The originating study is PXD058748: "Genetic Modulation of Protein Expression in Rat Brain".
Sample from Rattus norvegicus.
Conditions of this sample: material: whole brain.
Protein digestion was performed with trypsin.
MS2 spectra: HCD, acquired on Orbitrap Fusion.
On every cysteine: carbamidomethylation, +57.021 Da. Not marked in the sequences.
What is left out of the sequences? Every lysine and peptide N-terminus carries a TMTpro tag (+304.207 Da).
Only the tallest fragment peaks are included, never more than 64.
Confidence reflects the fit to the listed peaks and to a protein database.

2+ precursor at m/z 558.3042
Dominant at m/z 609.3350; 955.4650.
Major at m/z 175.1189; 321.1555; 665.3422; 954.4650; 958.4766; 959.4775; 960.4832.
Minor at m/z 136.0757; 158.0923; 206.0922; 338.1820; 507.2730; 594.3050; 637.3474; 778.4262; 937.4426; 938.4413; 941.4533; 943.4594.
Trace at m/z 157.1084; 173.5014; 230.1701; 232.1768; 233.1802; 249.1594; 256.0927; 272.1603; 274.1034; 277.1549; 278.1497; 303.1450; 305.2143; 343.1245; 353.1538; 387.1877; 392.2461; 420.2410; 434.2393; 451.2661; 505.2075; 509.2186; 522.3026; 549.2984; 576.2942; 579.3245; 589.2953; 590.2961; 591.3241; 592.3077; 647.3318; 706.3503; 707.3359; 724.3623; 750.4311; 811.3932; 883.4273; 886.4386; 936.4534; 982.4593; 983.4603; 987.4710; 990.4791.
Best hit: SDSAIYR, 99%
Modified residues: only the fixed ones
Formula: C42[13C]7H79N11[15N]2O16
Calculated mass: 1114.5943 Da
Precursor mass error: -0.4 ppm
Intensity explained: 54%
Bond coverage: 6 of 6
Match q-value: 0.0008
From protein: Junctional adhesion molecule C (Jam3, Q68FQ2)
Position in protein: 108-114
Organism: Rattus norvegicus
Observed mass: 1114.594 Da
Ion assignments:
m/z 175.1189: y1
m/z 338.1820: y2
m/z 451.2661: y3
m/z 522.3026: y4
m/z 609.3350: y5
m/z 724.3623: y6
m/z 392.2461: b1
m/z 507.2730: b2
m/z 594.3050: b3
m/z 665.3422: b4
m/z 778.4262: b5
m/z 157.1084: y1-H2O
m/z 158.0923: y1-NH3
m/z 321.1555: y2-NH3
m/z 434.2393: y3-NH3
m/z 591.3241: y5-H2O
m/z 592.3077: y5-NH3
m/z 706.3503: y6-H2O
m/z 707.3359: y6-NH3
m/z 576.2942: b3-H2O
m/z 647.3318: b4-H2O
m/z 637.3474: a4
m/z 750.4311: a5
m/z 549.2984: prec-H2O²⁺
m/z 249.1594: int(IY-CO)
m/z 256.0927: int(DSA-H2O)
m/z 272.1603: int(SAI)
m/z 274.1034: int(DSA)
m/z 277.1549: int(IY)
m/z 387.1877: int(DSAI)
m/z 136.0757: Y immonium
m/z 305.2143: whole tag